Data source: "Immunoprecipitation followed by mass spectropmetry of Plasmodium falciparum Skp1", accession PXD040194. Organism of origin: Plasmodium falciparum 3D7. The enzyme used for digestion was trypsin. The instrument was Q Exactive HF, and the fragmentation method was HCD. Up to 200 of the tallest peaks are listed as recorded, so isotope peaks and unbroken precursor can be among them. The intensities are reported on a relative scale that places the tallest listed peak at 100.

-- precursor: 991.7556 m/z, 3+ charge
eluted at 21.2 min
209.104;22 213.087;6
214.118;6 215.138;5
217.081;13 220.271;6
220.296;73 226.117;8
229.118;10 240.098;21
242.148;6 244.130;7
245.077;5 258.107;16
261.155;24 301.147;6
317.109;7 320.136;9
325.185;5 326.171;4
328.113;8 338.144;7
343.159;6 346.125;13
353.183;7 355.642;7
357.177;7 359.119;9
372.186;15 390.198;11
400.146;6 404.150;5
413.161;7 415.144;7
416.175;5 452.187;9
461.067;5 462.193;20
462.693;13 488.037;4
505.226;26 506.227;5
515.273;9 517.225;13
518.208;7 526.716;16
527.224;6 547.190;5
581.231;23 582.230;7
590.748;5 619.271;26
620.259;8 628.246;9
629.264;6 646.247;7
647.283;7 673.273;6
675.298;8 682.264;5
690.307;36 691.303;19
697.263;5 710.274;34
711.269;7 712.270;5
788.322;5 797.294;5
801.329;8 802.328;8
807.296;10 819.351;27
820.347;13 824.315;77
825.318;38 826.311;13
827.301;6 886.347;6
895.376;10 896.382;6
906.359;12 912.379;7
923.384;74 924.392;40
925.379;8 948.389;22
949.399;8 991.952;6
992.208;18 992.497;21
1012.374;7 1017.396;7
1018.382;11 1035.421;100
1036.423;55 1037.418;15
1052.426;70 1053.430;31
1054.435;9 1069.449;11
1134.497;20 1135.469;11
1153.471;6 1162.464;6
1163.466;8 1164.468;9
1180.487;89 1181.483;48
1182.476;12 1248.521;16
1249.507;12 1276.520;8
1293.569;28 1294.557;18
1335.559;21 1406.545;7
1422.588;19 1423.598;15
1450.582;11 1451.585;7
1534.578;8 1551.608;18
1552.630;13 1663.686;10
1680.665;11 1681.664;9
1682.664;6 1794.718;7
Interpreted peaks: y2 (261.155), y3 (390.198), y4 (505.226), y5 (619.271), y6 (690.307), y7 (819.351), y8 (948.389), y9 (1035.421), y9++ (518.208), y10 (1134.497), y11 (1248.521), y12 (1335.559), y13 (1450.582), y14 (1551.608), y15 (1680.665), b2 (209.104), b3 (338.144), b4 (452.187), b5 (581.231), b6 (710.274), b6++ (355.642), b7 (824.315), b8 (923.384), b8++ (462.193), b9 (1052.426), b9++ (526.716), b10 (1180.487), b10++ (590.748), b11 (1293.569), b11++ (647.283), b12 (1422.588), y2-NH3 (244.130), y3-H2O (372.186), y6-NH3 (673.273), y7-H2O (801.329), y9-H2O (1017.396), y9-NH3 (1018.382), y15-NH3 (1663.686), b3-H2O (320.136), b7-NH3 (807.296), b7-NH3++ (404.150), b8-NH3 (906.359), b10-H2O (1162.464), b10-NH3 (1163.466), b11-NH3 (1276.520), b19-NH3++ (1069.449), internal NV (214.118), internal TD (217.081), internal VE (229.118), internal EQ-H2O (240.098), internal QI (242.148), internal DE (245.077), internal EQ (258.107), internal SNV (301.147), internal DSN (317.109), internal ETD-H2O (328.113), internal ENV (343.159), internal ETD (346.125), internal VEQ (357.177), internal NDE (359.119), internal DSNV (416.175), b8++ M+1 (462.693), y4 M+1 (506.227), b5 M+1 (582.230), y7-H2O M+1 (802.328), y7 M+1 (820.347), b7 M+1 (825.318), b8 M+1 (924.392), y8 M+1 (949.399), y9 M+1 (1036.423), y9 M+2 (1037.418), b9 M+1 (1053.430), b9 M+2 (1054.435), b10-NH3 M+1 (1164.468), b10 M+1 (1181.483), b10 M+2 (1182.476), b12 M+1 (1423.598), y13 M+1 (1451.585), y15 M+1 (1681.664), y15 M+2 (1682.664)
Proposed peptide: HAENEENVEQIETDSNVSEEANDENK, confident, 99%
Modifications: none
Calculated mass: 2972.2391 Da
Bond coverage: 23 of 25
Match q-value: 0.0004
Residues the ladder does not order: H1-A2, N25-K26